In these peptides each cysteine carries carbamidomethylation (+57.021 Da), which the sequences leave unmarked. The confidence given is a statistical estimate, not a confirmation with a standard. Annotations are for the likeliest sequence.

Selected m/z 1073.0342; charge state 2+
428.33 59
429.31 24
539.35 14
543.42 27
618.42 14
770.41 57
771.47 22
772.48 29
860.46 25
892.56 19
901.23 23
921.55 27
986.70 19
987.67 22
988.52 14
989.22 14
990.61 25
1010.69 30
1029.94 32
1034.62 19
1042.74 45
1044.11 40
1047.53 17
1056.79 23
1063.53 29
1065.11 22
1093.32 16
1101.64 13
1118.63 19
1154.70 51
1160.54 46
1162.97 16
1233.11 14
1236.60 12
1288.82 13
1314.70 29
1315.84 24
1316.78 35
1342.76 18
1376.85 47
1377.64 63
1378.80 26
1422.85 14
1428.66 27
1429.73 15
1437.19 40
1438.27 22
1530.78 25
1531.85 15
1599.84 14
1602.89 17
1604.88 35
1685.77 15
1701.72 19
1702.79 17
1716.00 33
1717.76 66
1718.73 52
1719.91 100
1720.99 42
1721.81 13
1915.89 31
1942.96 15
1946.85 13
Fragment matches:
428.33	y4
429.31	y4 isotope
543.42	y5
770.41	y7
771.47	y7 isotope
1047.53	b10
1160.54	b11
1314.70	y12
1315.84	y12 isotope
1599.84	y15
1602.89	b15
1717.76	b16
1718.73	b16 isotope
1942.96	a19
ID: KACADATLSQ(deam)ITNNIDPVGR, probability 0.55; KACADATLSQITN(deam)NIDPVGR, probability 0.20
The doubt is over which residue is modified.
Observed mass: 2144.054 Da

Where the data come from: The sample was taken from Rattus norvegicus. Retinal protein extraction, reduction, alkylation and trypsin digestion; nanoLC on a 15 cm EASY-Spray PepMap C18 column with a 2 h gradient; data-dependent CID MS/MS on an LTQ Orbitrap Velos Pro; two technical repeats per sample. Experimental condition: strain: Brown Norway; material: retina; health: ocular hypertension; treatment: hypertonic saline episcleral vein injection; time: 3 weeks after ocular hypertension. Enzyme: trypsin. The mass spectrometer was LTQ Orbitrap Velos. Fragment masses are of low resolution, good to about 0.5 m/z.